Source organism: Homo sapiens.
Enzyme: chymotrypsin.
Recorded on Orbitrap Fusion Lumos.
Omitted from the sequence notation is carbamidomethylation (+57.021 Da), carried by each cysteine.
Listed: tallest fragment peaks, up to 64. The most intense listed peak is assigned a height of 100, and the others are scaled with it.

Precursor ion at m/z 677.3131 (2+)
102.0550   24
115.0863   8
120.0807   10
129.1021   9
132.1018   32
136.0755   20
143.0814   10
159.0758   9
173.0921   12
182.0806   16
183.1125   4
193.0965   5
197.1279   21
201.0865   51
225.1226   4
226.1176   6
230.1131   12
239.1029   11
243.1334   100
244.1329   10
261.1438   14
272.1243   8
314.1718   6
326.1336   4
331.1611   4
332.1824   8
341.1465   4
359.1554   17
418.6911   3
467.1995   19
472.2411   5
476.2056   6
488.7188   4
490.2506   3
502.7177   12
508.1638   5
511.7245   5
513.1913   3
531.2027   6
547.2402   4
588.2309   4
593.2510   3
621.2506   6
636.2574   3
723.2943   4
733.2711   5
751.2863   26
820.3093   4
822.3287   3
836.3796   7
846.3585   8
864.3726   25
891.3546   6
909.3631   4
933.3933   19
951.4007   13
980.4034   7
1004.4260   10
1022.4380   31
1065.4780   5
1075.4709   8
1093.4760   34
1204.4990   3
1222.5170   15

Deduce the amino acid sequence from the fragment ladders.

Precursor m/z 677.3131, charge 2+, neutral mass 1352.612 Da.

y ions read from the C-terminal end; the starting point is water plus a proton (19.018):
y1 132.1018: +113.0840 = L/I
y2 261.1438: +129.0420 = E
y3 332.1824: +71.0386 = A
y5 490.2506: +158.0682 = maybe A + S, or G + T; order not shown
Delta (MH+ - last y): 863.37 = an unresolved gap

Start at 1.007 (a proton) and follow the b series from the N-terminus:
b 359.1554: +358.1481 = an unresolved gap
b 531.2027: +172.0473 = maybe D + G; order not shown
b 588.2309: +57.0282 = G
b 751.2863: +163.0554 = Y
b 864.3726: +113.0863 = L/I
b 951.4007: +87.0281 = S
b 1022.4380: +71.0373 = A
b 1093.4760: +71.0380 = A
b 1222.5170: +129.0410 = E
MH+ less water exceeds the last b ion by 113.09, corresponding to L/I

Combined: <gap 358.1481><gap 172.0473>GYLSAAEL. These steps give only the mass of each gap. Leu and Ile weigh the same, so both are written L.

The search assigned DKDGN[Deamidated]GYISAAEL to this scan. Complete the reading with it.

358.1481 Da is DKD, whose residues add up to 358.149.
172.0473 Da is GN[Deamidated], whose residues add up to 172.048.
The whole peptide comes to 1352.610 Da, against 1352.612 measured.

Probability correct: 98%
Ions assigned:
- Imm-E, 102.0550
- AA-CO internal, 115.0863
- y1+, 132.1018
- Imm-Y, 136.0755
- AA internal, 143.0814
- SA internal, 159.0758
- AE-CO internal, 173.0921
- AE internal, 201.0865
- b2-H2O+, 226.1176
- SAA internal, 230.1131
- y2-H2O+, 243.1334
- y2+, 261.1438
- AAE internal, 272.1243
- y3-H2O+, 314.1718
- a3+, 331.1611
- y3+, 332.1824
- b3-H2O+, 341.1465
- b3+, 359.1554
- b9-H2O++, 467.1995
- y5-H2O+, 472.2411
- b9++, 476.2056
- y5+, 490.2506
- b10-H2O++, 502.7177
- b10++, 511.7245
- b5-H2O+, 513.1913
- b5+, 531.2027
- b11++, 547.2402
- b6+, 588.2309
- a7+, 723.2943
- b7-H2O+, 733.2711
- b7+, 751.2863
- a8+, 836.3796
- b8-H2O+, 846.3585
- b8+, 864.3726
- b9-H2O+, 933.3933
- b9+, 951.4007
- b10-H2O+, 1004.4260
- b10+, 1022.4380
- a11+, 1065.4780
- b11-H2O+, 1075.4709
- b11+, 1093.4760
- b12-H2O+, 1204.4990
- b12+, 1222.5170